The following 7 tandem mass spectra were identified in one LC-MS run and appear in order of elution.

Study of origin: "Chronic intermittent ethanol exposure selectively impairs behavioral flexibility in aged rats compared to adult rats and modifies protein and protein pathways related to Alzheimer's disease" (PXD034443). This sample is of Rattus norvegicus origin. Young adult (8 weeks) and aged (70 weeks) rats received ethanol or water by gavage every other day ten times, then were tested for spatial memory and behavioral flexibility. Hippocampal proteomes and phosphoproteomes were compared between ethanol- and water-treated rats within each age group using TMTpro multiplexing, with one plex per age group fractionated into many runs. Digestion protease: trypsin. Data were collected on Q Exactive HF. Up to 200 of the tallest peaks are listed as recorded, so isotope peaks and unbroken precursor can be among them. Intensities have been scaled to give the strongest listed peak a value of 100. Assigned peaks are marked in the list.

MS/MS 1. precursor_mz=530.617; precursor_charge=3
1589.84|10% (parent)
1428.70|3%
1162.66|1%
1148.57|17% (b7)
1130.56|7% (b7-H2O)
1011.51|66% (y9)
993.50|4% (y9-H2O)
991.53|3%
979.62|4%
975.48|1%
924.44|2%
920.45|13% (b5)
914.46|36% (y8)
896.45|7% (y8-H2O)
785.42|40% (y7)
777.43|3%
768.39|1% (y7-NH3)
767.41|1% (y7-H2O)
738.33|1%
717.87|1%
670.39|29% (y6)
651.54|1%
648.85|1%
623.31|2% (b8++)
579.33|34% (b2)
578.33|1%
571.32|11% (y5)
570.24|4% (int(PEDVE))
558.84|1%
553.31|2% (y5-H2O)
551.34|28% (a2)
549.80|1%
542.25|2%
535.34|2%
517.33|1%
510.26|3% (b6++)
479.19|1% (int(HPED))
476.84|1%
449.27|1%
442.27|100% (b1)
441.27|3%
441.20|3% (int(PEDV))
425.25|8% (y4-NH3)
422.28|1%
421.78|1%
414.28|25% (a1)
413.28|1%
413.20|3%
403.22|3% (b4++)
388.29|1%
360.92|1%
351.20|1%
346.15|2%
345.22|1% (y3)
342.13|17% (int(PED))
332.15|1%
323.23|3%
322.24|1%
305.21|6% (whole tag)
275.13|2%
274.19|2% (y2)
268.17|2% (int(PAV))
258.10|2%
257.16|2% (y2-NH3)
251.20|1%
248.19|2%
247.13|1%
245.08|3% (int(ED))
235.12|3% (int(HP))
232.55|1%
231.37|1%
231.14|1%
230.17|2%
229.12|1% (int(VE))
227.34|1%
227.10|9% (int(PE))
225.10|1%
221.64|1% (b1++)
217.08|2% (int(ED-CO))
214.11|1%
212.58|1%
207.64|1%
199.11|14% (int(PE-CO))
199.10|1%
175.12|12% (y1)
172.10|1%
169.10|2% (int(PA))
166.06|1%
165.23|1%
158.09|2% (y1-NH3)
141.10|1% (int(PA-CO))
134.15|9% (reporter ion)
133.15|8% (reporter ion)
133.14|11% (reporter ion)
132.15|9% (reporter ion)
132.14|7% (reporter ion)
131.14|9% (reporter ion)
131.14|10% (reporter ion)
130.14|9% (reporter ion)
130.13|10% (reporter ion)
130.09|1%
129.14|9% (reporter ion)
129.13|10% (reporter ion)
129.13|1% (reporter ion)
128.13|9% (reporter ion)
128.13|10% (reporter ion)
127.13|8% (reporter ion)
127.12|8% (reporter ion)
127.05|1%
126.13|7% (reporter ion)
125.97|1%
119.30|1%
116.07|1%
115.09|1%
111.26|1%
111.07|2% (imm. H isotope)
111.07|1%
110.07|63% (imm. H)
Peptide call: [TMTpro]-HHPEDVEPAVR
Confidence: 0.99
Not ruled out: none
Protein match: Aldo-keto reductase family 1 member A1 (Akr1a1, P51635)
Organism: Rattus norvegicus
Measured neutral mass: 1588.829 Da

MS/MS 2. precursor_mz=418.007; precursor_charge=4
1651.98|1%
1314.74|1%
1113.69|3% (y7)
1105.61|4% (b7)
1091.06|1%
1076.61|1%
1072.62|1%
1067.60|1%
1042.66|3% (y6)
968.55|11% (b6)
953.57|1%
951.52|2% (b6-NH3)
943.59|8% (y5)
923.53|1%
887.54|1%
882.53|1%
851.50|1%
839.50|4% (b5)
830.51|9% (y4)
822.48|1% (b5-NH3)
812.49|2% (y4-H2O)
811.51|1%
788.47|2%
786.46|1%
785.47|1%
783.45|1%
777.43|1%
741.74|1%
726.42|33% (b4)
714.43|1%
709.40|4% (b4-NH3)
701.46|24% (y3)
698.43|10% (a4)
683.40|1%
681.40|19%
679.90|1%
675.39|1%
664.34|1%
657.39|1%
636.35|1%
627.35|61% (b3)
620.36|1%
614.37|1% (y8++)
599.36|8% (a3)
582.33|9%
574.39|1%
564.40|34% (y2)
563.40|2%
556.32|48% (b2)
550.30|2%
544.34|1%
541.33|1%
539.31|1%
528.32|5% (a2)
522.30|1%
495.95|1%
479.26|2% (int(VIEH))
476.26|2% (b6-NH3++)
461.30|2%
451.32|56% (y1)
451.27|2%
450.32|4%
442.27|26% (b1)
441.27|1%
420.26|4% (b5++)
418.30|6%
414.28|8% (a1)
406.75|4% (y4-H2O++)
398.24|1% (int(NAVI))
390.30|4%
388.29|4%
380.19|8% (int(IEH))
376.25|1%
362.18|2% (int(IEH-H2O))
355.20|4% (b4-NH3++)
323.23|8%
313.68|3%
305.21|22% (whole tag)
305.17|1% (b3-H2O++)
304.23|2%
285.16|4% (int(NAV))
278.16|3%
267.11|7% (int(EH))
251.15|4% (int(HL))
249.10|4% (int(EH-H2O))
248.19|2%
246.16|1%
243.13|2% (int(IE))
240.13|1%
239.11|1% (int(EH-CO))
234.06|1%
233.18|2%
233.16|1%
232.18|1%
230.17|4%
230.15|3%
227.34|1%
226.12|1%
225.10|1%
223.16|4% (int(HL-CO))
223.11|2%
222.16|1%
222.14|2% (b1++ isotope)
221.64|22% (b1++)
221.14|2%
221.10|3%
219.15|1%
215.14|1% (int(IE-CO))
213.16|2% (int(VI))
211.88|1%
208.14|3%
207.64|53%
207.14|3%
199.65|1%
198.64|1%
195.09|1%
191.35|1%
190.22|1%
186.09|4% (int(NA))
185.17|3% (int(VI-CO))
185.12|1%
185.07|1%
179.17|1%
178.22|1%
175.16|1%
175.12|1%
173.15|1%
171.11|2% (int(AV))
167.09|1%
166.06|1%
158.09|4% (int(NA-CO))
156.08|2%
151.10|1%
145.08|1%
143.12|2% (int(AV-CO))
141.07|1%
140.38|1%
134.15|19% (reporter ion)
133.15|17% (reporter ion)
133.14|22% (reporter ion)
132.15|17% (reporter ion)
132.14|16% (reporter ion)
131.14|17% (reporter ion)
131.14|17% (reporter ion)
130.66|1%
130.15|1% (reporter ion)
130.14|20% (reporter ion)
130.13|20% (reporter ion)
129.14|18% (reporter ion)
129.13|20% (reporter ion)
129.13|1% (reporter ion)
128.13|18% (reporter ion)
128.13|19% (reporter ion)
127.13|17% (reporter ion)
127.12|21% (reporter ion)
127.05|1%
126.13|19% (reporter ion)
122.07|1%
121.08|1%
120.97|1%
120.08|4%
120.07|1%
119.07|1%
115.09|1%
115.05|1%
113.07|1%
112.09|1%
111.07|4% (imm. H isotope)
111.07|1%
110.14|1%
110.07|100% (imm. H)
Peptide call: [TMTpro]-HNAVIEHLK[TMTpro]
Confidence: 0.99
Not ruled out: none
Protein match: Bromodomain PHD finger transcription factor (Bptf, A0A8I5ZVH2)
Organism: Rattus norvegicus
Measured neutral mass: 1667.999 Da

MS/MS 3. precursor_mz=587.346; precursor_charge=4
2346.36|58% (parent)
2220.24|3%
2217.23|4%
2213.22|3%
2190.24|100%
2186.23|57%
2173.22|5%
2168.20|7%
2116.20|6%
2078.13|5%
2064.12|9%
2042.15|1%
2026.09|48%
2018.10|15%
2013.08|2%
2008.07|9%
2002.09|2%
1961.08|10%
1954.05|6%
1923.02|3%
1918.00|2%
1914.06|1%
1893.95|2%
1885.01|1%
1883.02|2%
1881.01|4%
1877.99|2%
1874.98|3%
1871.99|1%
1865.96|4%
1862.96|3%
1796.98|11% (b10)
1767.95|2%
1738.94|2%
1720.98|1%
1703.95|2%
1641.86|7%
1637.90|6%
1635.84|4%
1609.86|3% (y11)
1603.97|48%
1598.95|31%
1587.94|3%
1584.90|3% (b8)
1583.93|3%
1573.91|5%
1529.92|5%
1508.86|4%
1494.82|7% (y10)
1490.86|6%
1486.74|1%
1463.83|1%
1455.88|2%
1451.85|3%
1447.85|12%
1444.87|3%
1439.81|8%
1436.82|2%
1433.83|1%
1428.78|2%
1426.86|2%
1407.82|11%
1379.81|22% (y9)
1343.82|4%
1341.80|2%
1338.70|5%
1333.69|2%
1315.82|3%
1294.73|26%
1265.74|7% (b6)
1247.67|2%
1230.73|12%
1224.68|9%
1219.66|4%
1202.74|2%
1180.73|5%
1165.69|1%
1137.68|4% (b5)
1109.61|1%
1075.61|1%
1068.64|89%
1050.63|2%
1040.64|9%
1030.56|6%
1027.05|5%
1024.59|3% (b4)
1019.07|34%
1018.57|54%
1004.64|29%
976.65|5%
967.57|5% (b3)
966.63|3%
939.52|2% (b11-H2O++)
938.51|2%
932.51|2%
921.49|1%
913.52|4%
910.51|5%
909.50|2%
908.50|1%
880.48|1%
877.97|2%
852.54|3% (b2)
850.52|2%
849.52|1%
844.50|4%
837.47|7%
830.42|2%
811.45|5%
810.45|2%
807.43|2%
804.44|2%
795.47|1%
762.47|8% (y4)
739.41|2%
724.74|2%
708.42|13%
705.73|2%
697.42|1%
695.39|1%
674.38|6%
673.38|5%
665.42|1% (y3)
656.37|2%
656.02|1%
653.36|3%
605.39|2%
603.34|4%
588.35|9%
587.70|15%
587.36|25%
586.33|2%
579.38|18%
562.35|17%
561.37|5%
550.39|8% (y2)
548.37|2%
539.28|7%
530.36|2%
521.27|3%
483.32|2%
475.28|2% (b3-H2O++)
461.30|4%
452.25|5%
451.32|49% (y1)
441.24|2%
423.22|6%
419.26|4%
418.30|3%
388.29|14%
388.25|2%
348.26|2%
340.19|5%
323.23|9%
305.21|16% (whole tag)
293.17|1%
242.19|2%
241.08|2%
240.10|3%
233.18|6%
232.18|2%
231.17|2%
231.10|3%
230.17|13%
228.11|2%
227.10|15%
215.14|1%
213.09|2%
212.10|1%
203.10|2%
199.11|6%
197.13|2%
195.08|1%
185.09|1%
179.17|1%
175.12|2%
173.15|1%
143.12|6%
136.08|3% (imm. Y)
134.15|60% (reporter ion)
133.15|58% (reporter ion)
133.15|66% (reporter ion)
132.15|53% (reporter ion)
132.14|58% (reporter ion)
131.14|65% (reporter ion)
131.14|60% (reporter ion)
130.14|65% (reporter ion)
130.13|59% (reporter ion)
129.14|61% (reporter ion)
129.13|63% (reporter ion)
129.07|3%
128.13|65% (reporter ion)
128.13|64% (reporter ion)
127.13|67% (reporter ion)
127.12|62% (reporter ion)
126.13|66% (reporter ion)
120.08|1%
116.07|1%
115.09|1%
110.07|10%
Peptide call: [TMTpro]-K[TMTpro]DDGLQYRPDVK[TMTpro]
Confidence: 0.90
Not ruled out: none
Protein match: Tomoregulin-1 (Tmeff1, Q9QYV1)
Organism: Rattus norvegicus
Measured neutral mass: 2345.355 Da

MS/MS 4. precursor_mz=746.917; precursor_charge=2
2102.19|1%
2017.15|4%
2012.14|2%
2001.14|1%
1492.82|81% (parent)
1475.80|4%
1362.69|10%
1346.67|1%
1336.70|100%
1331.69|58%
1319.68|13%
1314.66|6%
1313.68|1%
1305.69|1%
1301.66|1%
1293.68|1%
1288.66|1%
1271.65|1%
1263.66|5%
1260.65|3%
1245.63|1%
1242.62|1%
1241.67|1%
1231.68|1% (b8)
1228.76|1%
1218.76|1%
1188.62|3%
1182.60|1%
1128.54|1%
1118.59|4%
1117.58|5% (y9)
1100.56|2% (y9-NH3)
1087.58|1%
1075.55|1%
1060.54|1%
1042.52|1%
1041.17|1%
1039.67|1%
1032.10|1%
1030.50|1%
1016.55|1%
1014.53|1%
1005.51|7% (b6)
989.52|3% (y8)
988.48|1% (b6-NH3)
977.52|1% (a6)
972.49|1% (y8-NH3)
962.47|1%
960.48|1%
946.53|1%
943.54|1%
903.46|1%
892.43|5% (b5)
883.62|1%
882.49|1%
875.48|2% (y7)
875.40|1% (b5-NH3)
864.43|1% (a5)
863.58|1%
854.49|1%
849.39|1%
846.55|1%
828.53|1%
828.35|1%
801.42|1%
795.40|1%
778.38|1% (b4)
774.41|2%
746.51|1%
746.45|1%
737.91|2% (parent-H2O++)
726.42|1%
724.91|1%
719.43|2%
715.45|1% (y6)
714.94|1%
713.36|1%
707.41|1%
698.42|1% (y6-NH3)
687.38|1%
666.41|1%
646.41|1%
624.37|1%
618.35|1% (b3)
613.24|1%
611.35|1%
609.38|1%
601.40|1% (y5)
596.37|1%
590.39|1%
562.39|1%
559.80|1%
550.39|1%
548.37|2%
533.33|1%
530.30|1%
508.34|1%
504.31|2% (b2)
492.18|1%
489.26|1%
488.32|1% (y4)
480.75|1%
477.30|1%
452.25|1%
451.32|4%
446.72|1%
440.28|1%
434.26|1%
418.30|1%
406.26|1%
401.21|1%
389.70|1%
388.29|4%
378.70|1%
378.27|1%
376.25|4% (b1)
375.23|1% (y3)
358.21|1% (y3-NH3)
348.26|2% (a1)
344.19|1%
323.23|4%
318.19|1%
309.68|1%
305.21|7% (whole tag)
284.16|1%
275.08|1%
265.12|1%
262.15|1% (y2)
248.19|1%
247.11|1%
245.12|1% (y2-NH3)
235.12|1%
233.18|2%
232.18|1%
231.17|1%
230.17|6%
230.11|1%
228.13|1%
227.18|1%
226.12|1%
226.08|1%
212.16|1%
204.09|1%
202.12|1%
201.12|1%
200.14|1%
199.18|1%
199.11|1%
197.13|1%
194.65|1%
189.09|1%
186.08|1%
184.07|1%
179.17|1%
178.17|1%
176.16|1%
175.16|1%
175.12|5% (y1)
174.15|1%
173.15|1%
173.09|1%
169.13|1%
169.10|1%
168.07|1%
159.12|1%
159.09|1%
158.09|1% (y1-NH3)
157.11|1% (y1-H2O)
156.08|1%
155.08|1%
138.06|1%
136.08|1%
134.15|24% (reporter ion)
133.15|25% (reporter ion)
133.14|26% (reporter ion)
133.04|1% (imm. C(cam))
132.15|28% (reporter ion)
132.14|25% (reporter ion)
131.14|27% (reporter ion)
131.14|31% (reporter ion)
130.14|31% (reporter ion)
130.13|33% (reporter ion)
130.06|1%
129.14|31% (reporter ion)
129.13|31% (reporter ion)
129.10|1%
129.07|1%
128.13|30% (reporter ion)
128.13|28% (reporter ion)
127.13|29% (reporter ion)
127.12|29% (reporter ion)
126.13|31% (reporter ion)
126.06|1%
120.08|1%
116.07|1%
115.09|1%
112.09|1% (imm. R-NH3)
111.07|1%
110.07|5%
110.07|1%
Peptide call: [TMTpro]-AQNC[Carbamidomethyl]NILLSR
Confidence: 0.90
Not ruled out: none
Protein match: Disheveled-associated activator of morphogenesis 1 (Daam1, A0A8I6GM04)
Organism: Rattus norvegicus
Measured neutral mass: 1491.819 Da

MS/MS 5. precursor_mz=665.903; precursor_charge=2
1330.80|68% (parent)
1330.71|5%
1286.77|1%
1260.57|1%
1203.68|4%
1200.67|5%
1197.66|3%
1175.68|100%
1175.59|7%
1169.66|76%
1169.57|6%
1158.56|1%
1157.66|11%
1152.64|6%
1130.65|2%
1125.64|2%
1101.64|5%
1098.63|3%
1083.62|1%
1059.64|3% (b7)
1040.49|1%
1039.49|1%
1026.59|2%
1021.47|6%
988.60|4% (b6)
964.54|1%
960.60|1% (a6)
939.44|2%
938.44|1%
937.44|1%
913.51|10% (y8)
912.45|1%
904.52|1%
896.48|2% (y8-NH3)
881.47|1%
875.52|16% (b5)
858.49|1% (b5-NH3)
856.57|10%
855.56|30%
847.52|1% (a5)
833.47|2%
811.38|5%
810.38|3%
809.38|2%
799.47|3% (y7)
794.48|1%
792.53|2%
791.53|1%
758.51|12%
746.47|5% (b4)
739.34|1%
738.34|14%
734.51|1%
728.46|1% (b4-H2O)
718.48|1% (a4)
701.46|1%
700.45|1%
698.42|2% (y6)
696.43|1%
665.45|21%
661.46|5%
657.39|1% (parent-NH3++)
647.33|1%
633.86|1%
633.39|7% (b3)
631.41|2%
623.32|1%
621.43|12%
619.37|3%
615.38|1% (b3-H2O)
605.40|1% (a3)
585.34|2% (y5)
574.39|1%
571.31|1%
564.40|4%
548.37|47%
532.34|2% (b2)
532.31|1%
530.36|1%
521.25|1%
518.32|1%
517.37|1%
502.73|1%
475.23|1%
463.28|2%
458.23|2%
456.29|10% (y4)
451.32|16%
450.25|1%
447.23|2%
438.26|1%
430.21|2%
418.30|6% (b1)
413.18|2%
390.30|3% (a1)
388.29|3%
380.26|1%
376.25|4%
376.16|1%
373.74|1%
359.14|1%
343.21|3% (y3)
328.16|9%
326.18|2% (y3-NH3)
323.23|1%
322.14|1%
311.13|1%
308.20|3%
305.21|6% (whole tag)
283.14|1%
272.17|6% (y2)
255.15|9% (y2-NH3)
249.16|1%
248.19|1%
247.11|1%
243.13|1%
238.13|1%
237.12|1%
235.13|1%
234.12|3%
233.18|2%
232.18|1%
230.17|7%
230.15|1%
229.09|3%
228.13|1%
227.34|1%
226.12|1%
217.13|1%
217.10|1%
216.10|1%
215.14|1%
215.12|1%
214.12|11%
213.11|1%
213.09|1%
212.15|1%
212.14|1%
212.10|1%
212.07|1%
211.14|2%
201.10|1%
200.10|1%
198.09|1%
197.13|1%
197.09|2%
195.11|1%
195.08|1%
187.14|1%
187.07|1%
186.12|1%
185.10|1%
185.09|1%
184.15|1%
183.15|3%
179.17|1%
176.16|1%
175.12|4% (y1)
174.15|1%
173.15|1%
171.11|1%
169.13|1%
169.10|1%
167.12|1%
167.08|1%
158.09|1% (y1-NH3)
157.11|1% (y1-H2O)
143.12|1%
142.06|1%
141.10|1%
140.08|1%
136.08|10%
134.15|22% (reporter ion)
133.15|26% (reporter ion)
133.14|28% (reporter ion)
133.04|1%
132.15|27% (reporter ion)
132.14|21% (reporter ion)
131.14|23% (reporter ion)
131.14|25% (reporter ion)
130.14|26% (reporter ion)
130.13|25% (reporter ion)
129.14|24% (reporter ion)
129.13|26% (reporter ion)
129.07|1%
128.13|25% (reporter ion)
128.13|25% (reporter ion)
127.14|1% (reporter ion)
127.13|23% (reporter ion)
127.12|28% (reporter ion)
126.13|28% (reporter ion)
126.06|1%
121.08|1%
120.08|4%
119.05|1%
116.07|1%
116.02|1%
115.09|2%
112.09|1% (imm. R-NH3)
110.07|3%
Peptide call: [TMTpro]-INTIEIAPR
Confidence: 0.90
Not ruled out: none
Protein match: Large ribosomal subunit protein bL21m (Mrpl21, A0A8I5ZYV7)
Organism: Rattus norvegicus
Measured neutral mass: 1329.791 Da

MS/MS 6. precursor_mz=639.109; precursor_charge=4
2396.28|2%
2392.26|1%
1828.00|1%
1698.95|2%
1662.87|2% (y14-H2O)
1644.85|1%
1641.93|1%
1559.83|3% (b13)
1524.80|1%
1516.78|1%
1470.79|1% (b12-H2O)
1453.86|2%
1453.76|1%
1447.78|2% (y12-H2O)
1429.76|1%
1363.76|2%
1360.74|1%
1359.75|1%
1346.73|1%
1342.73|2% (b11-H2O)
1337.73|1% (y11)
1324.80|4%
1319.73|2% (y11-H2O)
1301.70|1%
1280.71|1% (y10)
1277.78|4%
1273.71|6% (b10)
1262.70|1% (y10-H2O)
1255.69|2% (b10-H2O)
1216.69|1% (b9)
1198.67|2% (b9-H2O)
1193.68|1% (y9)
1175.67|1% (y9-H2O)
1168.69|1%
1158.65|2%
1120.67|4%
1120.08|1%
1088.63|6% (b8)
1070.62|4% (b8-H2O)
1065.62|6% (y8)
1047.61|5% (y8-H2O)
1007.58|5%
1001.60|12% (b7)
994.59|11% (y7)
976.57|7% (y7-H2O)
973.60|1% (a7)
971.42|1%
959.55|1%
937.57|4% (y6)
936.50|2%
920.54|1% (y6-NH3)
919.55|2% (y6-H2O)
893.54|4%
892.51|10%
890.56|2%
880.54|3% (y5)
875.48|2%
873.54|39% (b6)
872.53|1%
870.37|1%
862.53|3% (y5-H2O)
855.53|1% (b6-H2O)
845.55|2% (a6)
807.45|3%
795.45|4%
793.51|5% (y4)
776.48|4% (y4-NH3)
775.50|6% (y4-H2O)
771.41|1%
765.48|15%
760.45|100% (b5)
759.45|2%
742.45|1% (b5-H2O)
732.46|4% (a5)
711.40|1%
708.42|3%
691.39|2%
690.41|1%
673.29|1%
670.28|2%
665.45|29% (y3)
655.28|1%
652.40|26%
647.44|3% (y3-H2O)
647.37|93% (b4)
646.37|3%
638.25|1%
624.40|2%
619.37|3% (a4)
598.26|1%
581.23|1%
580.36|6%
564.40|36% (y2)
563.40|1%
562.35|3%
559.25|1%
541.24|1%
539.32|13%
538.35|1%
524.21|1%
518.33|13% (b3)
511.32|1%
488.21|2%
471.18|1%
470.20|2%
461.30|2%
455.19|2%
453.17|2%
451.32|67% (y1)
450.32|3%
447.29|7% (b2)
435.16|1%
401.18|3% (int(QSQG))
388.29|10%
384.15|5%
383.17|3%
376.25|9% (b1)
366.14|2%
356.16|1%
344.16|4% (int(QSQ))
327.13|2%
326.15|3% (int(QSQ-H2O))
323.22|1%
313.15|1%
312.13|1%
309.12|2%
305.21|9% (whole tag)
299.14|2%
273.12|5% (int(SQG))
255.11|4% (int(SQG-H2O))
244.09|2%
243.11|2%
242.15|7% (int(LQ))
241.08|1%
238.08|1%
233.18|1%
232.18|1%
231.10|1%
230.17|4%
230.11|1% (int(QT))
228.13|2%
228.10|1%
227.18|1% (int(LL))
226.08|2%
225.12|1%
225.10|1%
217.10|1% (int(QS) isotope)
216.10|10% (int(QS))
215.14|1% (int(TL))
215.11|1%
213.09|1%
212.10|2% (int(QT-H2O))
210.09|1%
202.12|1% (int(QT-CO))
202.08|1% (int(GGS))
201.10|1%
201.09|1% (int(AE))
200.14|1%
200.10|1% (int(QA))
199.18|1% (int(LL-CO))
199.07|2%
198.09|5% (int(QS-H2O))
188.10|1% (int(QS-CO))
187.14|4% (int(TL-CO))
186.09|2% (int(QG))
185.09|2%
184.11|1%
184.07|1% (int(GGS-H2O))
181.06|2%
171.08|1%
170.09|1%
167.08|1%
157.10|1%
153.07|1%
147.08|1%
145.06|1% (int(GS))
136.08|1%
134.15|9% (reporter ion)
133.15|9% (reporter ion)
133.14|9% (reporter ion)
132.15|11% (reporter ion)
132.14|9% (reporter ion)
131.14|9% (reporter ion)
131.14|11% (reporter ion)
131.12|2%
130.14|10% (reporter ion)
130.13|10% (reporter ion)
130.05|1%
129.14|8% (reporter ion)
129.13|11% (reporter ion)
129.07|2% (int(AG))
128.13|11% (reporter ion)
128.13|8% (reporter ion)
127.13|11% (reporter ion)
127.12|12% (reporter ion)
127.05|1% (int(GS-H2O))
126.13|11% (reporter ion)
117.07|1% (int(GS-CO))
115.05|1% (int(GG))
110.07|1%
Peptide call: [TMTpro]-AAAELLQSQGSQAGGSQTLK[TMTpro]
Confidence: 0.99
Not ruled out: none
Protein match: Septin (Septin6, A0A8I6AA08)
Organism: Rattus norvegicus
Measured neutral mass: 2552.407 Da

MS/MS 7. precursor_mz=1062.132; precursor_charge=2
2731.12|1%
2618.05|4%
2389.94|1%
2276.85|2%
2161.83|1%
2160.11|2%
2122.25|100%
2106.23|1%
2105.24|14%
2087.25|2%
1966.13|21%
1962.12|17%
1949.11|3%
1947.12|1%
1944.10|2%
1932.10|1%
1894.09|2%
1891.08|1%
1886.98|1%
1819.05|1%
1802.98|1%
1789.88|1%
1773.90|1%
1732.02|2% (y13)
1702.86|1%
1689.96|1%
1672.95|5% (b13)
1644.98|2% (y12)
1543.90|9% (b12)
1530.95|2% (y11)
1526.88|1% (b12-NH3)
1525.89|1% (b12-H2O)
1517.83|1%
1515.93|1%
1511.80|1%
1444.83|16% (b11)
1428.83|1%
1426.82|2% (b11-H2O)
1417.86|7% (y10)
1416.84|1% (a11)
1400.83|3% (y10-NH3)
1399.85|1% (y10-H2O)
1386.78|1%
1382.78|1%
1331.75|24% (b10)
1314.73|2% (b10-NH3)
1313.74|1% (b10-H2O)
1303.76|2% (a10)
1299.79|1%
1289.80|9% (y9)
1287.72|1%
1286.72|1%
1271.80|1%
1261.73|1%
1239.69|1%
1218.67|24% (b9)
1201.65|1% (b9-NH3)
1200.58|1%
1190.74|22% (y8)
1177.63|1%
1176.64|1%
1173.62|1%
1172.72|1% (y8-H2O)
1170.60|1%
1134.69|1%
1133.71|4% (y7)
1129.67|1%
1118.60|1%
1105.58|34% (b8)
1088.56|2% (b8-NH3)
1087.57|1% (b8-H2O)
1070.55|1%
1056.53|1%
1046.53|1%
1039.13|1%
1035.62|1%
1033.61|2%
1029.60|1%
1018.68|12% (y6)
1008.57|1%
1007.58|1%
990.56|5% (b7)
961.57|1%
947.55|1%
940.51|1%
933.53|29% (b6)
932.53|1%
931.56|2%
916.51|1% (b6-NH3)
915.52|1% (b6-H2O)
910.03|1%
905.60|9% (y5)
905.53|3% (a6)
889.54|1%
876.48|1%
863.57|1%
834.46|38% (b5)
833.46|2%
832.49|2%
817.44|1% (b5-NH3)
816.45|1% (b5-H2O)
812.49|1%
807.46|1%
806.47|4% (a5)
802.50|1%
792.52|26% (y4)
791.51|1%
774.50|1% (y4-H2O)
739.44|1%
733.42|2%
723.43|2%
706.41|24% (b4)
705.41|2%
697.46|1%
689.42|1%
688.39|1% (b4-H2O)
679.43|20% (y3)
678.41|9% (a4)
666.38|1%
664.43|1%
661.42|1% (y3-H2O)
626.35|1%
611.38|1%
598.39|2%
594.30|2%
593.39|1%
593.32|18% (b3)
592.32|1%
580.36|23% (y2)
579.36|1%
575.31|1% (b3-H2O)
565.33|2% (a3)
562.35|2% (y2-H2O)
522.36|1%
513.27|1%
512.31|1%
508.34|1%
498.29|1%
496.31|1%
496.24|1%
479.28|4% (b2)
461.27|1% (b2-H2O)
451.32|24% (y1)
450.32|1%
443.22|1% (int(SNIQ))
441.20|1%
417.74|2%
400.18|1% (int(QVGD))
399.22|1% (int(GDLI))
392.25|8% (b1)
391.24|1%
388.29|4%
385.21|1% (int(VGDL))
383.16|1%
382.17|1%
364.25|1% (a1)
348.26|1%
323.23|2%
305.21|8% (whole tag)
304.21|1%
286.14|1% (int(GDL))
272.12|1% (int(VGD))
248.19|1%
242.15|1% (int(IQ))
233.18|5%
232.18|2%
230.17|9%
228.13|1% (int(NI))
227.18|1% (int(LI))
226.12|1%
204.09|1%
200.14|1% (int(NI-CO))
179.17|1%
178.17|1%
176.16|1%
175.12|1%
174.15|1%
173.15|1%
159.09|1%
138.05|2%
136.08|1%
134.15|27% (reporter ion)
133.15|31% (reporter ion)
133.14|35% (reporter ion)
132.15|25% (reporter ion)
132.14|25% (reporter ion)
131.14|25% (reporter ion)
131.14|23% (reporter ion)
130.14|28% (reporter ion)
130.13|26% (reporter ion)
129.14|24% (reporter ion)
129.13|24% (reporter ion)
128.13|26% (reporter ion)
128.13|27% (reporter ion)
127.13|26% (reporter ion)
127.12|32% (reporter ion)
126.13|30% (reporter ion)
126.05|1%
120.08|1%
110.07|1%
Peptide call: [TMTpro]-SSNIQVGDLILVEK[TMTpro]
Confidence: 0.99
Not ruled out: none
Measured neutral mass: 2122.249 Da